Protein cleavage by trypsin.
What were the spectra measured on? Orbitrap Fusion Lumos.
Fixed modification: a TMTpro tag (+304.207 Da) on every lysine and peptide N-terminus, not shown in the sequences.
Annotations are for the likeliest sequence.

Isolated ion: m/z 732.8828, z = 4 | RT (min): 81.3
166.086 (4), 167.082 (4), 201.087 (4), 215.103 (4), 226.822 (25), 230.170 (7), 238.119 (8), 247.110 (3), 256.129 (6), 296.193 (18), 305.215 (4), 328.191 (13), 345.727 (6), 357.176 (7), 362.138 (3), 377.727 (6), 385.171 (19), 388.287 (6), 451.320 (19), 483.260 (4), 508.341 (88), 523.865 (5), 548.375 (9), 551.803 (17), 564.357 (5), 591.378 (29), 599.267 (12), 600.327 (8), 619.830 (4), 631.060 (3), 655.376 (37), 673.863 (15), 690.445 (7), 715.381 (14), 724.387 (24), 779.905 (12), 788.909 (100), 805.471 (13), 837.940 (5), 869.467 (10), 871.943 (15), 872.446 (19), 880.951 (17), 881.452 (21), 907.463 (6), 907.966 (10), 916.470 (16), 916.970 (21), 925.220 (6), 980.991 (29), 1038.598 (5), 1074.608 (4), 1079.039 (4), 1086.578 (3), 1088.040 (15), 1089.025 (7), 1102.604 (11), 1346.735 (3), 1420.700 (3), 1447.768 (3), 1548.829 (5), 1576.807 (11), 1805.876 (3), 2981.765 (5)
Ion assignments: 451.320: y1 +K; 508.341: y2 +G; 655.376: y3 +M(+15.99); 328.191: y3++; 377.727: y4++ +V; 869.467: y5 +D; 1102.604: b6; 551.803: b6++; 600.327: b7++ +P; 673.863: b8++ +F; 1447.768: b9 +T; 724.387: b9++; 1576.807: b10 +E; 788.909: b10++; 880.951: b12++ +PS; 916.470: b13++ +A; 980.991: b14++ +E; 1088.040: b16++ +VD; 591.378: y3-CH4SO; 296.193: y3-CH4SO++; 690.445: y4-CH4SO; 345.727: y4-CH4SO++; 805.471: y5-CH4SO; 715.381: b9-H2O++; 779.905: b10-H2O++; 871.943: b12-H2O++; 907.463: b13-H2O++; 1079.039: b16-H2O++; 1074.608: a6; 201.087: internal-AE; 215.103: internal-VD; 238.119: internal-PSA-H2O; 247.110: internal-VM(+15.99); 256.129: internal-PSA; 362.138: internal-DVM(+15.99); 385.171: internal-EPSA; 599.267: internal-PSAEVD; 305.215: tag ion; 872.446: b12-H2O++ isotope; 881.452: b12++ isotope; 907.966: b13-H2O++ isotope; 916.970: b13++ isotope
Possible identities:
1. FRPSYFPFTEPSAEVDVM(+15.99)GK 0.99
Formula: C123[13C]14H204N26[15N]4O38S | Calculated monoisotopic mass: 2927.5025 Da | Mass error: -0.1 ppm | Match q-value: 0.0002 | Precursor neutral mass: 2927.502 Da | Order not shown by the fragments: F1-F6, P11-S12